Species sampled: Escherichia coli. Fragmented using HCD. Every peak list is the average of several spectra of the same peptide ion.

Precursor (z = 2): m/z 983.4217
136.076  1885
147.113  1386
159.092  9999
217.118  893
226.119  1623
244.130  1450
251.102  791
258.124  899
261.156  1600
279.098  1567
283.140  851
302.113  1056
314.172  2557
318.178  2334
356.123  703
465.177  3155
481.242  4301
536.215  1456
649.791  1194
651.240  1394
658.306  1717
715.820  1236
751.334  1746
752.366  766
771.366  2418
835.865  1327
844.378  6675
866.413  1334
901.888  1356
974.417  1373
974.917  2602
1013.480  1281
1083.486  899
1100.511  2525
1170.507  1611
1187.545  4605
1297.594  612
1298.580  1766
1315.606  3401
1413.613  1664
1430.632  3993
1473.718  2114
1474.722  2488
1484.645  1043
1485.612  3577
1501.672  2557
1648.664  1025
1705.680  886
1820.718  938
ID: YDWADQSSFNRDYGNK
Probability: 0.99
Mods: none
Molecular formula: C86H116N24O30
Theoretical neutral mass: 1964.8289 Da
Matched intensity: 84%
Residues the ladder does not order: R11-D12
Annotation: 159.092 = imm W; 844.378 = y14++; 1187.545 = y10; 481.242 = y4; 1430.632 = y12; 1485.612 = b12; 1315.606 = y11; 465.177 = b3; 974.917 = p-NH3++; 1501.672 = y13; 1100.511 = y9; 318.178 = y3; 136.076 = imm Y; 1298.580 = y11-NH3; 751.334 = y13++; 658.306 = y11++; 1413.613 = y12-NH3; 261.156 = y2; 279.098 = b2; 536.215 = b4; 244.130 = y2-NH3; 651.240 = b5; 147.113 = y1; 974.417 = p-H2O++; 901.888 = y15++; 866.413 = y7; 835.865 = y14-NH3++; 1013.480 = y8; 715.820 = y12++; 649.791 = y11-NH3++; 302.113 = int. DW; 1484.645 = y13-NH3; 1648.664 = b13; 258.124 = int. WA; 1083.486 = y9-NH3; 1705.680 = b14; 251.102 = a2; 752.366 = y6; 1297.594 = y11-H2O